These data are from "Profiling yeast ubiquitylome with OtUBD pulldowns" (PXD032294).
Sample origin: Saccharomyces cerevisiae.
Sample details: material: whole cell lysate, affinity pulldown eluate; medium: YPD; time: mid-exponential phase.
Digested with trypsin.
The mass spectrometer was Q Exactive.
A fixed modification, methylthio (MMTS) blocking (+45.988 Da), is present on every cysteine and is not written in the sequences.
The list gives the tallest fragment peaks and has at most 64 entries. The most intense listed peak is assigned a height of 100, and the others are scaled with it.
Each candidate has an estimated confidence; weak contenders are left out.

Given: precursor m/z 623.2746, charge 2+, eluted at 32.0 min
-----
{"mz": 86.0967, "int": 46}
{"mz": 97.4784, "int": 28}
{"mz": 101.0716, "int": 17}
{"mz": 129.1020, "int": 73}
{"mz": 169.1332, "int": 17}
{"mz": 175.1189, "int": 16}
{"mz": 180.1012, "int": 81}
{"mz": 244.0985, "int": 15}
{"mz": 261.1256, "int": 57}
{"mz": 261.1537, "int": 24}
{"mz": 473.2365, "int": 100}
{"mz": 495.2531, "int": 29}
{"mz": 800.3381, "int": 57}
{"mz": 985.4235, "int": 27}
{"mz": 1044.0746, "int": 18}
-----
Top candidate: LM[Oxidation]ANPDDPDNK (confidence 0.90)
PTMs: oxidation on M2; Chemical formula: C50H80N14O21S; Monoisotopic mass: 1244.5343 Da; Precursor error: +0.3 ppm; Share of listed intensity explained: 64%; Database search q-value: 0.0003; Organism: Saccharomyces cerevisiae; Residues whose order the peaks leave open: L1-M2, A3-N4, P5-D7, P8-D9, N10-K11
Ion assignments: 86.0967 immonium L/I, 129.1020 y1-H2O+, 261.1256 b2+, 261.1537 y2+, 473.2365 y4+, 800.3381 y7+, 985.4235 y9+